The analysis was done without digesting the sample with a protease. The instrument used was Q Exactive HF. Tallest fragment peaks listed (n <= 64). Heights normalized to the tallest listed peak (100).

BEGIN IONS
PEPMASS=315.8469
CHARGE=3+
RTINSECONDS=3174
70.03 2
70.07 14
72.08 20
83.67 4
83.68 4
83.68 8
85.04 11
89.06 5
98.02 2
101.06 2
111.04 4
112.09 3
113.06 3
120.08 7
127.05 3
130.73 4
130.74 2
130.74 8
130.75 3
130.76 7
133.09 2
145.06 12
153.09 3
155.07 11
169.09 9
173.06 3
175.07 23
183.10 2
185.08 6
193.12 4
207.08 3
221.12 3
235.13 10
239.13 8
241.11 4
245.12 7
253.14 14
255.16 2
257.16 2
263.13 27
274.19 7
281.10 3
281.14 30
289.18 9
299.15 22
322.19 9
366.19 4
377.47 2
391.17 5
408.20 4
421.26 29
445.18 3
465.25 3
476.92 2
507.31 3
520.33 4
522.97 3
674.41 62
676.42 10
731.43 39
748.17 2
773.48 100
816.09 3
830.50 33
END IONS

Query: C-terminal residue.
The residue is valine (V).

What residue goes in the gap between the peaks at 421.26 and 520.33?
The residue matching the gap of 99.07 is valine (V), residue mass 99.07.

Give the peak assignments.
* 70.07 = imm. P
* 72.08 = imm. V
* 112.09 = imm. R-NH3
* 120.08 = imm. F
* 145.06 = a2
* 173.06 = b2
* 257.16 = y2-NH3
* 274.19 = y2
* 408.20 = b4-H2O
* 421.26 = y3
* 520.33 = y4
* 676.42 = y5
* 773.48 = y6
* 830.50 = y7

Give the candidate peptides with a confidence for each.
DGPRVFRV (confidence 99%)

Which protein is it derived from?
Phenylalanine--tRNA ligase alpha subunit (FARSA, Q9Y285), residues 121 to 128.